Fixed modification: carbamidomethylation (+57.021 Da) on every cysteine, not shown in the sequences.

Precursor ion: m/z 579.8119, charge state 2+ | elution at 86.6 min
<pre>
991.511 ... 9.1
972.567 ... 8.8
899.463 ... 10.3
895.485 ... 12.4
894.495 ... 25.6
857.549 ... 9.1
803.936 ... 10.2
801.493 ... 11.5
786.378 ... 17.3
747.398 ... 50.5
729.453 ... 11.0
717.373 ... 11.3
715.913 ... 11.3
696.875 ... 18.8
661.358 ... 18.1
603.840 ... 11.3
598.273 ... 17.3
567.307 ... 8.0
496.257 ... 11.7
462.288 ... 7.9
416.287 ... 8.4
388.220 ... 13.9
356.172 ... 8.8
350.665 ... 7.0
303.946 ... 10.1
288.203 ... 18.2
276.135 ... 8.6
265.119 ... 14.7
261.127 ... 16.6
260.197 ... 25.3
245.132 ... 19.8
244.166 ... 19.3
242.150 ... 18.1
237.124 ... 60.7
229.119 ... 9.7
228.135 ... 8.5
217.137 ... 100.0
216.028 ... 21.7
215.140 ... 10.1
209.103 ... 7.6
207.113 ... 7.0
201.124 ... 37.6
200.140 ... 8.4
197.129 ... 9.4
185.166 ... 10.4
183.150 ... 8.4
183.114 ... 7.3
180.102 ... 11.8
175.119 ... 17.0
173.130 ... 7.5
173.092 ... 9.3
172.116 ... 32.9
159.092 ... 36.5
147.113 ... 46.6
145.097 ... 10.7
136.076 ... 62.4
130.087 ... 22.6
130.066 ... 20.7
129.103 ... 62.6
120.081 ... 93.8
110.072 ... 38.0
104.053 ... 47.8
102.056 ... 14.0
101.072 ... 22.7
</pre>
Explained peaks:
147.113 y1 +K
244.166 y2 +P
894.495 y7
265.119 b2 +TY
129.103 y1-H2O
130.087 y1-NH3
237.124 a2
101.072 imm Q
120.081 imm F
136.076 imm Y
First choice: TYFQVYLPK (fairly high)
Molecular formula: C58H83N11O14 | Calculated mass: 1157.6121 Da | Precursor mass error: -2.5 ppm | Share of listed intensity explained: 32% | Backbone bonds with an ion: 3 of 8 | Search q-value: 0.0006 | Observed mass: 1157.609 Da

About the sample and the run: The origin of the sample is Mus musculus. Sample conditions: genotype: wild type; health: healthy. For digestion, trypsin was used. Note that the data were acquired on Q Exactive HF-X with HCD fragmentation.